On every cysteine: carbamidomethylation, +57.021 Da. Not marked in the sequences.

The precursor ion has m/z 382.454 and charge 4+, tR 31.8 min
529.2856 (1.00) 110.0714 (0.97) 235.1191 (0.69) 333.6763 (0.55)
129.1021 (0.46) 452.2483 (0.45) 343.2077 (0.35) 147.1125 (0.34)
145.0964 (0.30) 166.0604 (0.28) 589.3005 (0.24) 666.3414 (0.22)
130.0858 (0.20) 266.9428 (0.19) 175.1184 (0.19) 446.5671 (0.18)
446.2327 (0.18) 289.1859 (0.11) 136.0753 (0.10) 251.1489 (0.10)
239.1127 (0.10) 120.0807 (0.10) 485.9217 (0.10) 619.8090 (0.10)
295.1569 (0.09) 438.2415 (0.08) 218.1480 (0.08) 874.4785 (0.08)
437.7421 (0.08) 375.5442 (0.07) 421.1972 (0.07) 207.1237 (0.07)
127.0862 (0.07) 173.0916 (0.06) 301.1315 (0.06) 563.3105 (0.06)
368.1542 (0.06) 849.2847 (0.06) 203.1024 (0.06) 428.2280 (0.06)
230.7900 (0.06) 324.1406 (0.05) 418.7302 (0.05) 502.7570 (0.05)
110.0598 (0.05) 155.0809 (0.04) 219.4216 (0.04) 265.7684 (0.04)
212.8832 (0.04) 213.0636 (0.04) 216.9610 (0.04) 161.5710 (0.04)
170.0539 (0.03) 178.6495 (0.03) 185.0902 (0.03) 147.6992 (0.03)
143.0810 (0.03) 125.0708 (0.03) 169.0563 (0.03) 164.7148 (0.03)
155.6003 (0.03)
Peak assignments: 147.1125 -> y1 +K; 218.1480 -> y2 +A; 289.1859 -> y3 +A; 145.0964 -> y3^2; 452.2483 -> y4 +Y; 589.3005 -> y5 +H; 295.1569 -> y5^2; 874.4785 -> y8 +TAL; 437.7421 -> y8^2; 375.5442 -> y10^3 +HL; 438.2415 -> y12^3 +ST; 619.8090 -> b11^2; 129.1021 -> y1-H2O; 130.0858 -> y1-NH3; 110.0714 -> immonium H; 136.0753 -> immonium Y
Putative IDs:
1. (+42.01)-ATSTHLTALHYAAK [high, 99%]
Calculated monoisotopic mass: 1525.7889 Da
Explained intensity: 40%
Protein's organism: Homo sapiens

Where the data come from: Sample from Homo sapiens. Digestion protease: trypsin. Ions fragmented via HCD.